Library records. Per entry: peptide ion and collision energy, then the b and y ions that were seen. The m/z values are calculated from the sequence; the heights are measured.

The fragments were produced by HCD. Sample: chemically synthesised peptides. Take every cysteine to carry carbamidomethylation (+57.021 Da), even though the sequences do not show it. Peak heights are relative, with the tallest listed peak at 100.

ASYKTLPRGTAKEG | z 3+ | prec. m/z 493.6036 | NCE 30
159.08 23 b_2
205.08 16 y_2
322.14 3 b_3
333.18 9 y_3
381.21 3 b_7(2+)
408.22 20 y_8(2+)
450.23 5 b_4
459.26 27 b_8(2+)
464.76 20 y_9(2+)
515.29 100 y_10(2+)
538.30 9 b_10(2+)
551.28 7 b_5
562.28 3 y_6
573.82 37 b_11(2+)
579.34 89 y_11(2+)
637.86 51 b_12(2+)
660.87 45 y_12(2+)
664.37 5 b_6
704.38 17 y_13(2+)
815.44 24 y_8
928.52 4 y_9
1029.57 16 y_10

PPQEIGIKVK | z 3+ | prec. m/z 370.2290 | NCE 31
147.11 22 y_1
195.11 4 b_2
244.18 2 y_4(2+)
246.18 29 y_2
272.69 5 y_5(2+)
323.17 34 b_3
329.24 3 y_6(2+)
374.28 35 y_3
452.21 100 b_4
457.79 1 y_8(2+)
481.79 1 b_9(2+)
487.36 10 y_4
506.31 12 y_9(2+)
544.38 55 y_5
565.30 5 b_5
622.32 11 b_6
657.47 11 y_6
735.40 5 b_7
786.51 14 y_7
863.50 1 b_8
914.57 6 y_8

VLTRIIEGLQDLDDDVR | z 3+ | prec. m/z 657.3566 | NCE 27
175.12 6 y_1
213.16 12 b_2
274.19 35 y_2
366.68 4 y_6(2+)
389.21 7 y_3
413.26 3 b_7(2+)
441.77 17 b_8(2+)
470.31 3 b_4
488.22 17 y_8(2+)
498.32 10 b_9(2+)
504.24 17 y_4
544.76 2 y_9(2+)
562.35 5 b_10(2+)
583.39 8 b_5
619.27 72 y_5
619.86 11 b_11(2+)
637.80 2 y_11(2+)
696.48 25 b_6
732.35 37 y_6
825.52 36 b_7
847.38 100 y_7
879.46 27 y_15(2+)
882.54 70 b_8
936.00 6 y_16(2+)
975.44 38 y_8
995.62 61 b_9
1123.68 6 b_10
1145.54 5 y_10
1238.71 12 b_11

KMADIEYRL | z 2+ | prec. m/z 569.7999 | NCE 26
132.10 2 y_1
260.14 9 b_2
288.20 2 y_2
331.18 4 b_3
446.21 13 b_4
451.27 20 y_3
504.25 7 b_8(2+)
505.75 1 y_8(2+)
559.29 4 b_5
580.31 14 y_4
688.33 11 b_6
693.39 26 y_5
808.42 20 y_6
879.46 100 y_7
1010.50 94 y_8